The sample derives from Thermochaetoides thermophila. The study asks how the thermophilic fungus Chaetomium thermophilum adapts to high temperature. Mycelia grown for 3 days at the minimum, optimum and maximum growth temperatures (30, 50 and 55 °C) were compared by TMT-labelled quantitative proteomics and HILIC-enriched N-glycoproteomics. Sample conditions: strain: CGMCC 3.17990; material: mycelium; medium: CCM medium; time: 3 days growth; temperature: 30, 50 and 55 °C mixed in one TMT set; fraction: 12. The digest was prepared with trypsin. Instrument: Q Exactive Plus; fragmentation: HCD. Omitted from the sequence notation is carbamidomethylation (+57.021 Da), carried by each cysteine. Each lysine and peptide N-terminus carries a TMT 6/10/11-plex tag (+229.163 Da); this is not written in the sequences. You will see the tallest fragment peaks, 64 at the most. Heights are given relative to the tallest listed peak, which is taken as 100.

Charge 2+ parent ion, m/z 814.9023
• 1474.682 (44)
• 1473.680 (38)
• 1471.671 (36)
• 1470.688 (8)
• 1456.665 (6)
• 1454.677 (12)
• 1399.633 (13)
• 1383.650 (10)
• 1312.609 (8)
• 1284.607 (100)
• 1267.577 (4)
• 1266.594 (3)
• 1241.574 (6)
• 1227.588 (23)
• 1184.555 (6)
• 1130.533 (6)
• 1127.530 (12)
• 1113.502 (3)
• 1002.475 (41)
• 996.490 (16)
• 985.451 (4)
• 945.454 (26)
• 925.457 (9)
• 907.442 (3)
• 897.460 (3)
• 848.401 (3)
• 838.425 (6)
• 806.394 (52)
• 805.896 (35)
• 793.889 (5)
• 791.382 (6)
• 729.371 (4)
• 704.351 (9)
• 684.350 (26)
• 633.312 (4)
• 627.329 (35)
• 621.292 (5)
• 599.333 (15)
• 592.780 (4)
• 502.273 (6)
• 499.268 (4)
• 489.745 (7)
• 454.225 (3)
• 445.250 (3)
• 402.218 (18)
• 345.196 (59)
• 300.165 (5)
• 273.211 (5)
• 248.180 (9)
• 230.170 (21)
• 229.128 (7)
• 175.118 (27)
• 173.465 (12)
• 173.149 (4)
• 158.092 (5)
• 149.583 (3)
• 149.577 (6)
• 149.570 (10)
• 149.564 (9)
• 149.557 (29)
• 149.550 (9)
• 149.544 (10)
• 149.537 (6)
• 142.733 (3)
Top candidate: DGPQGPGSAMGGAAAR
Conf.: 0.99
Modified residues: only the fixed ones
Molecular formula: C63[13C]4H110N21[15N]O23S
Error: -2.4 ppm
Bond coverage: 15 of 15
Protein's organism: Chaetomium thermophilum
Precursor neutral mass: 1627.790 Da
Order not fixed by the main ion series: none
Ion assignments:
158.09 → y1-NH3
175.12 → y1
229.13 → y2-NH3
230.17 → cleaved tag
300.17 → y3-NH3
345.20 → b1
402.22 → b2
445.25 → y5
499.27 → b3
502.27 → y6
599.33 → a4
627.33 → b4
633.31 → y7
684.35 → b5
704.35 → y8
791.38 → y9
805.90 → prec-H2O(2+)
806.39 → prec-NH3(2+)
838.43 → b7
848.40 → y10
897.46 → a8
907.44 → b8-H2O
925.46 → b8
945.45 → y11
985.45 → y12-NH3
996.49 → b9
1002.48 → y12
1113.50 → y13-NH3
1127.53 → b10
1130.53 → y13
1184.56 → b11
1227.59 → y14
1241.57 → b12
1266.59 → y15-H2O
1267.58 → y15-NH3
1284.61 → y15
1312.61 → b13
1383.65 → b14
1454.68 → b15